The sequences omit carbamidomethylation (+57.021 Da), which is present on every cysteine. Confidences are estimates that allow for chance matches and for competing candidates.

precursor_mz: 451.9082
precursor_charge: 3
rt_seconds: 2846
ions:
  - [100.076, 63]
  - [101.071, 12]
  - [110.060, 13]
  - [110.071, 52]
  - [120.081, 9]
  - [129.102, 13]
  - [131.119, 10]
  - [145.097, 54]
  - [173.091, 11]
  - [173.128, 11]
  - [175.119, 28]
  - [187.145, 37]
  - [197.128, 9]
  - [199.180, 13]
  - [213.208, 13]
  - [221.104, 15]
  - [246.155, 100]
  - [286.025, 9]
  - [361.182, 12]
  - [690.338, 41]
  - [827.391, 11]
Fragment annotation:
101.071,imm. Q
110.071,imm. H
145.097,a2
173.091,b2
175.119,y1
246.155,y2
361.182,y3
690.338,y6
827.391,y7
Rank 1: ATLLQHTLDDAR
Estimated probability: 99%
Lower-ranked matches: none in contention
Mods: none | Molecular formula: C57H96N18O20 | Theoretical neutral mass: 1352.7048 Da | Precursor error: -1.5 ppm | Bond coverage: 6 of 11 | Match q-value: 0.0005 | Precursor neutral mass: 1352.703 Da

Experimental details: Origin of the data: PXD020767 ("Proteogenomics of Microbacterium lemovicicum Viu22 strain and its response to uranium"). The sample is from Microbacterium sp. LEw-1055. Sample details: strain: Viu22. Protein cleavage by trypsin. For these measurements the instrument was Q Exactive HF.